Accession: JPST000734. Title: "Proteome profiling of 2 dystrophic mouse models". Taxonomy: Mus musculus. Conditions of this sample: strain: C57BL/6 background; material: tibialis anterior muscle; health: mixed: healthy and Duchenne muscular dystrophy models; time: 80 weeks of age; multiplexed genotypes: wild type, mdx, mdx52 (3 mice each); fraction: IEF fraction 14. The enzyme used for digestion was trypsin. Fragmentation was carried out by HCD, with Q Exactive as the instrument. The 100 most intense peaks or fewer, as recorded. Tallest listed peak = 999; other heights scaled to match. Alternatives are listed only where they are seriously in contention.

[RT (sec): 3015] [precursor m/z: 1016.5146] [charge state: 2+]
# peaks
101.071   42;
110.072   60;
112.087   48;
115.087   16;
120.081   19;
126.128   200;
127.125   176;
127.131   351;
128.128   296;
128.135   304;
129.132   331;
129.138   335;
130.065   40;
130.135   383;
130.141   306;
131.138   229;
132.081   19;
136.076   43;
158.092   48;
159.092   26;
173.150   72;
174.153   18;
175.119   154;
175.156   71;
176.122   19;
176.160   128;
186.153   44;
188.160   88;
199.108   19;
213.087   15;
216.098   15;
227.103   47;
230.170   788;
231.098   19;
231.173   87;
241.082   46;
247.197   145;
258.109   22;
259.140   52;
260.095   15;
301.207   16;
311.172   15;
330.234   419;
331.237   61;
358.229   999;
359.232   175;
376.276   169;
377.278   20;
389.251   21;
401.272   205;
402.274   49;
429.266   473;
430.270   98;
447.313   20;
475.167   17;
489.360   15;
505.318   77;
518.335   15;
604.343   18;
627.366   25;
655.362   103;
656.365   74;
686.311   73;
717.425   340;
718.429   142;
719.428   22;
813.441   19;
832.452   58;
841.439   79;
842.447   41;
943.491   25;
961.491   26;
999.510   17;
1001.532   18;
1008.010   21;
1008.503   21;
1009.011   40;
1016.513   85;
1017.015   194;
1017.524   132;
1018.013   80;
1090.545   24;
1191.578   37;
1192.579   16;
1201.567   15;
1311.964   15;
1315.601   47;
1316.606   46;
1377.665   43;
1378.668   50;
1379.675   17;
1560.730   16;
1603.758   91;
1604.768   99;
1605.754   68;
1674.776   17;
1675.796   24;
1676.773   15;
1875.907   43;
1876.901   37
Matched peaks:
175.119 → y1 +R
389.251 → y3 +LT
604.343 → y5 +SQ
717.425 → y6 +L
832.452 → y7 +D
961.491 → y8 +E
1090.545 → y9 +E
1191.578 → y10 +T
1377.665 → y11 +W
1603.758 → y13 +PE
358.229 → b1 +(tmt)-Q
429.266 → b2 +A
655.362 → b4 +PE
841.439 → b5 +W
1315.601 → b9
158.092 → y1-NH3
259.140 → y2-NH3
943.491 → y8-H2O
330.234 → a1
401.272 → a2
627.366 → a4
813.441 → a5
1016.513 → parent++
199.108 → int. PE-CO
213.087 → int. TE-H2O
216.098 → int. SQ
227.103 → int. PE
231.098 → int. TE
475.167 → int. TEED
101.071 → imm Q
112.087 → imm R-NH3
159.092 → imm W
230.170 → tag ion
126.128 → reporter
127.125 → reporter
127.131 → reporter
128.128 → reporter
128.135 → reporter
129.132 → reporter
129.138 → reporter
130.135 → reporter
130.141 → reporter
131.138 → reporter
176.122 → y1 isotope
231.173 → tag ion isotope
331.237 → a1 isotope
359.232 → b1 isotope
402.274 → a2 isotope
430.270 → b2 isotope
656.365 → b4 isotope
718.429 → y6 isotope
719.428 → y6 2nd isotope
842.447 → b5 isotope
1017.015 → parent++ isotope
1017.524 → parent++ 2nd isotope
1192.579 → y10 isotope
1316.606 → b9 isotope
1378.668 → y11 isotope
1379.675 → y11 2nd isotope
1604.768 → y13 isotope
Ranking:
#1 (tmt)-QAPEWTEEDLSQLTR (prob. 99%)
Modified residues: a TMT 6/10/11-plex tag on the N-terminus | Elemental formula: C85[13C]4H139N22[15N]O31 | Precursor mass error: +1.7 ppm | Intensity explained: 83% | Cleavages seen: 11 of 14 | Protein match: DnaJ homolog subfamily C member 1 (Dnajc1, Q61712) | Position in protein: 324-338 | Order not shown by the fragments: P3-E4, S11-Q12, L13-T14